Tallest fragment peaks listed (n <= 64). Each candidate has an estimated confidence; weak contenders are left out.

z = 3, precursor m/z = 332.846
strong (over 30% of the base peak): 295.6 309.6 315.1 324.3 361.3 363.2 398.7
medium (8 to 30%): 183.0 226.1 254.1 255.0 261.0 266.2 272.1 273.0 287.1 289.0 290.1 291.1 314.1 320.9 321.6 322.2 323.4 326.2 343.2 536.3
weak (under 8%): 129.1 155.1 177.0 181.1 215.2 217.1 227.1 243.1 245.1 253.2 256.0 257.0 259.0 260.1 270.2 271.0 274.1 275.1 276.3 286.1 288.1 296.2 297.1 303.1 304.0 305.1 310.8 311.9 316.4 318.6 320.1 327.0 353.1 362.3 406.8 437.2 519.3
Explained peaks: 361.3 y3, 363.2 y7^2, 398.7 y8^2, 290.1 y9^3, 272.1 b3, 343.2 y3-H2O, 183.0 b2-H2O, 254.1 b3-H2O, 309.6 b7-H2O^2, 266.2 y5^2 or y8^3
Candidates, best first:
  EAAGHAVSVR, probability 0.90
PTMs: none
Formula: C41H69N15O14
Calculated monoisotopic mass: 995.5148 Da
Bonds covered: 4 of 9
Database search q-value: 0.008

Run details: Sample conditions: run type: fraction series; organism: Methanosaeta and Candidatus Velamenicoccus archaeovorus (enrichment culture); material: cells; medium: methanogenic medium with limonene as carbon source; extract: 10 000 S pellet (10kS cells); fraction: gel slice 01. Enzymatic digestion was performed using trypsin. Fragmentation was carried out by CID, with LTQ Orbitrap Velos as the instrument. Expect fragment mass errors of up to 0.5 m/z.